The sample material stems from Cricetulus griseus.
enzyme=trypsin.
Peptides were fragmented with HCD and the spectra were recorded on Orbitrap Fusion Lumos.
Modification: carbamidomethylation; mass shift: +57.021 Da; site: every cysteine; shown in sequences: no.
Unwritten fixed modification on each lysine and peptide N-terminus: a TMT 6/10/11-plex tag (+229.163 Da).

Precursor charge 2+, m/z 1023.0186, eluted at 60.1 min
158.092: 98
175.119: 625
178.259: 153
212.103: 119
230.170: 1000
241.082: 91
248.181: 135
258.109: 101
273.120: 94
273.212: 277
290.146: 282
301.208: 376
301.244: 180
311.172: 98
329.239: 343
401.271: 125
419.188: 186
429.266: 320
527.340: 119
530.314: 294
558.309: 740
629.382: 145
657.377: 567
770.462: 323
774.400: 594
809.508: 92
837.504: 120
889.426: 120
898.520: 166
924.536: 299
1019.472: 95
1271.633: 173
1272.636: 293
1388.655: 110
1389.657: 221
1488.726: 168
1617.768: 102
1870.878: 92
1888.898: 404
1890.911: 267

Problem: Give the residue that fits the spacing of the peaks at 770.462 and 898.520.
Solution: Observed difference: 128.058. Matching residue: glutamine (Q). Residue mass: 128.059.

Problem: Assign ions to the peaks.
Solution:
158.092 y1-NH3
175.119 y1
230.170 whole tag
258.109 int QE
273.120 y2-NH3
273.212 a1
290.146 y2
301.208 b1
401.271 a2
419.188 y3
429.266 b2
530.314 a3
558.309 b3
629.382 a4
657.377 b4
770.462 b5
774.400 y6
889.426 y7
898.520 b6
1271.633 b9
1388.655 y11

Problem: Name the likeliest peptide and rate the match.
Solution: AQEVLQEEDLIEEDR (prob. 99%)

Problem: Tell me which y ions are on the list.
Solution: y1, y2, y3, y6, y7 and y11.